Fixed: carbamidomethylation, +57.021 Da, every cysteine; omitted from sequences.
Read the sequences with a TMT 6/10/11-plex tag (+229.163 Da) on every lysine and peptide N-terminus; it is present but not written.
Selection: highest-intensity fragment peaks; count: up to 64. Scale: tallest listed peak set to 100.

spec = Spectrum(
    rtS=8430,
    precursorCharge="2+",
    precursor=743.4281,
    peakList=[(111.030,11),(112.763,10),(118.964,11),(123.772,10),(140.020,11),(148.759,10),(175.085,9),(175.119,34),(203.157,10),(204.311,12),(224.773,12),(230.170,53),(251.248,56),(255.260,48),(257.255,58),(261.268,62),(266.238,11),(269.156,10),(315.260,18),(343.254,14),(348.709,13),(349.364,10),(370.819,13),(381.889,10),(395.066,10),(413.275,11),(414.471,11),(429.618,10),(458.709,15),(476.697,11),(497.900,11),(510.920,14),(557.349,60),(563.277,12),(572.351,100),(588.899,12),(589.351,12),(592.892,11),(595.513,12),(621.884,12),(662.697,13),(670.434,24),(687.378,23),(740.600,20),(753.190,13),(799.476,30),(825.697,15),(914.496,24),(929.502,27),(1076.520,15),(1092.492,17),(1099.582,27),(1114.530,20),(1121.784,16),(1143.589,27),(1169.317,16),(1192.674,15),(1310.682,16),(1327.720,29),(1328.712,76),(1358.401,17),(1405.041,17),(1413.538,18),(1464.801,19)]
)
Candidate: LVDIEN(+0.98)GQVLR (prob. 0.99)
Modified residues: deamidation on N6 | Molecular formula: C62[13C]4H113N16[15N]O21 | Mass error: +1.0 ppm
Interpreted peaks: 572.351 -> y5; 557.349 -> b3; 230.170 -> cleaved tag; 175.119 -> y1; 799.476 -> b5; 1099.582 -> b8; 1143.589 -> y10; 929.502 -> y8; 670.434 -> b4; 914.496 -> b6; 687.378 -> y6; 315.260 -> a1; 343.254 -> b1

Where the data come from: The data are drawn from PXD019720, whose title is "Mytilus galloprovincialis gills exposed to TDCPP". The material is from Mytilus galloprovincialis. Conditions of this sample: run type: fraction series; material: gills; mixed conditions: control, solvent control (acetone) and TDCPP 10 µg/L at 7 and 28 days; extract: high pH reversed-phase peptide fraction; fraction: fraction 3. For digestion, trypsin was used. Mass spectrometer: LTQ Orbitrap Elite.